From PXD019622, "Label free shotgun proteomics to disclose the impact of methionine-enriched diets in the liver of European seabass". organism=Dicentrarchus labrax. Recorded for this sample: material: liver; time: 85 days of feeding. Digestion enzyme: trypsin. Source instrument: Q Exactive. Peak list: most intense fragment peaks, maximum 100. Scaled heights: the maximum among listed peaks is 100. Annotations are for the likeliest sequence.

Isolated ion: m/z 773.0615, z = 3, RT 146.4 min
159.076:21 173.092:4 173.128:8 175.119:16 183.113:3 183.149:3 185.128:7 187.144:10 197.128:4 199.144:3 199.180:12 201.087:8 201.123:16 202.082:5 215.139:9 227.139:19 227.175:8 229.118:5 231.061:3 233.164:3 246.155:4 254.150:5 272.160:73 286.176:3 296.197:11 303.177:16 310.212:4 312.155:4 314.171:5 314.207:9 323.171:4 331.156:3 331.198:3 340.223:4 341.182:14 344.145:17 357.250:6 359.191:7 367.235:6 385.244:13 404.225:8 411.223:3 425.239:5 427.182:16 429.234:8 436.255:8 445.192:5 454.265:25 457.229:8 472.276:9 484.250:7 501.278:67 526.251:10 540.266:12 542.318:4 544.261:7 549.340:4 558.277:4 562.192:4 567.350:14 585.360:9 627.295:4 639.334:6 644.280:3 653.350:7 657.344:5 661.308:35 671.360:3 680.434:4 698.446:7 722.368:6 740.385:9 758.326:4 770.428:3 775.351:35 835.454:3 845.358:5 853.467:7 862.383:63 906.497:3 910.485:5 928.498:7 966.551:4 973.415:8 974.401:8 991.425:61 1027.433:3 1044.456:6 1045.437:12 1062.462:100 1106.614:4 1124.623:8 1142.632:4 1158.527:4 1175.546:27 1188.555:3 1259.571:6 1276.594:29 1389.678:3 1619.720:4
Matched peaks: y1 at 175.12; y2 at 246.16; y3 at 303.18; y4 at 404.23; y5 at 501.28; y6 at 661.31; y6++ at 331.16; y7 at 775.35; y8 at 862.38; y9 at 991.43; y10 at 1062.46; y11 at 1175.55; y12 at 1276.59; y13 at 1389.68; y15 at 1619.72; b2 at 159.08; b3 at 272.16; b4 at 385.24; b5 at 472.28; b6 at 585.36; b7 at 698.45; b9 at 928.50; b11 at 1142.63; y5-NH3 at 484.25; y6-NH3 at 644.28; y7-NH3 at 758.33; y8-NH3 at 845.36; y9-H2O at 973.42; y9-NH3 at 974.40; y10-H2O at 1044.46; y10-NH3 at 1045.44; y11-NH3 at 1158.53; y12-NH3 at 1259.57; b3-H2O at 254.15; b4-H2O at 367.24; b5-H2O at 454.27; b6-H2O at 567.35; b7-H2O at 680.43; b9-H2O at 910.49; b11-H2O at 1124.62; a4 at 357.25; int. AE-CO at 173.09; int. LS-CO at 173.13; int. LS-H2O at 183.11; int. AL at 185.13; int. IT-CO at 187.14; int. IT-H2O at 197.13; int. LL-CO at 199.18; int. AE at 201.09; int. LS at 201.12; int. SN at 202.08; int. IT at 215.14; int. LL at 227.18; int. LD at 229.12; int. DD at 231.06; int. TIA at 286.18; int. LLS-H2O at 296.20; int. IAE at 314.17; int. LLS at 314.21; int. LDD at 344.15; int. SLLD at 429.23; int. DDIT at 445.19; int. LLDD at 457.23
Peptide call: SALLSLLDDITIAESNC(+57.02)PTGAR
Confidence in the match: 0.99
Next best: -
Mods: carbamidomethylation on C17
Theoretical neutral mass: 2316.1631 Da
Bonds covered: 19 of 21
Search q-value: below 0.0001
Measured neutral mass: 2316.163 Da
Order not shown by the fragments: S1-A2